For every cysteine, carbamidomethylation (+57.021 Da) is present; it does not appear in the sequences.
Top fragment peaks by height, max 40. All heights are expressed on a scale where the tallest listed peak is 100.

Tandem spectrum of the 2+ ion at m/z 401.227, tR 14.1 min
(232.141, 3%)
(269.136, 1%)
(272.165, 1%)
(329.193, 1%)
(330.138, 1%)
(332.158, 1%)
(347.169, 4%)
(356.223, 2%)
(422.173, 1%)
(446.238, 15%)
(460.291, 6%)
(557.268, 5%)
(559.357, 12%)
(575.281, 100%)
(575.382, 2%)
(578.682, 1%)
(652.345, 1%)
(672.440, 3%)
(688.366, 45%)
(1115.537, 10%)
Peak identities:
- y2 +GR, 232.141
- y3 +D, 347.169
- y4 +V, 446.238
- y5 +E, 575.281
- y6 +L, 688.366
- b3 +LLE, 356.223
- y5-H2O, 557.268
Ranked matches:
#1 LLEVDGR 0.99
Modifications: none | Formula: C34H60N10O12 | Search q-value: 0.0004 | Protein: Ras-related protein RABB1b (AM587_10017440, W2JHH1) | Species: Phytophthora nicotianae | Neutral mass: 800.439 Da

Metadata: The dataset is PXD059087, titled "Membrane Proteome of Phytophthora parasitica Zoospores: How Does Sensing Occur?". Species of origin: Phytophthora nicotianae. Recorded for this sample: material: zoospore flagella membrane fraction; time: zoospore stage; medium: V8 liquid medium, then 2% water agar for 7 days, zoospores released in water; extract: membrane-enriched (Mem-PER), SDS-PAGE gel band in-gel tryptic digest. Protein digestion was performed with trypsin. Instrument used: timsTOF Pro.